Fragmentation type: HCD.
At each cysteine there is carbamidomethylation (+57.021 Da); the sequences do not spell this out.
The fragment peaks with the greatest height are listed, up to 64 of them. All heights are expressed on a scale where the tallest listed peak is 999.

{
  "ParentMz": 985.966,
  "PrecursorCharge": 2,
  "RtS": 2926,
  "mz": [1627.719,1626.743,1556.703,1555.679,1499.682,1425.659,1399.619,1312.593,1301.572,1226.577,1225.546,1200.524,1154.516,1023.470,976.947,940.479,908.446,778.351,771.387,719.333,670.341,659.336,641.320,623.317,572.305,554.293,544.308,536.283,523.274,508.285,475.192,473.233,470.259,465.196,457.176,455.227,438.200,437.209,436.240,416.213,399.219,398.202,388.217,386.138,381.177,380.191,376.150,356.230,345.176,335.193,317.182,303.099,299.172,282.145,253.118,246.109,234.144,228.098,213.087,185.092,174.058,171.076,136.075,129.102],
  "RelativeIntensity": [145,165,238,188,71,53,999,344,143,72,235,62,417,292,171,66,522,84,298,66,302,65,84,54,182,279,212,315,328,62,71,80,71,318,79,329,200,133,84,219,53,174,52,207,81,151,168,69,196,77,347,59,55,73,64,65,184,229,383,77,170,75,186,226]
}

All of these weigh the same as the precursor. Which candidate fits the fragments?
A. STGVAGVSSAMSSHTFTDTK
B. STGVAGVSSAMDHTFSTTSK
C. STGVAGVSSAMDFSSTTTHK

(B)
Per candidate, the matched b and y ions number 14 for A, 23 for B and 15 for C.

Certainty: 0.90
Peak annotations: y(2) (234.14), y(3) (335.19), y(4) (436.24), y(5) (523.27), y(6) (670.34), y(7) (771.39), y(8) (908.45), y(9) (1023.47), y(10) (1154.52), y(11) (1225.55), y(12) (1312.59), y(13) (1399.62), y(15) (1555.68), y(15) 2+ (778.35), y(16) (1626.74), b(3) (246.11), b(4) (345.18), b(5) (416.21), b(6) (473.23), b(7) (572.31), b(8) (659.34), b(13) (1200.52), b(14) (1301.57), y(1)-H2O (129.10), y(3)-H2O (317.18), b(2)-H2O (171.08), b(3)-H2O (228.10), b(5)-H2O (398.20), b(6)-H2O (455.23), b(7)-H2O (554.29), b(8)-H2O (641.32), a(5) (388.22), a(7) (544.31), p-H2O 2+ (976.95)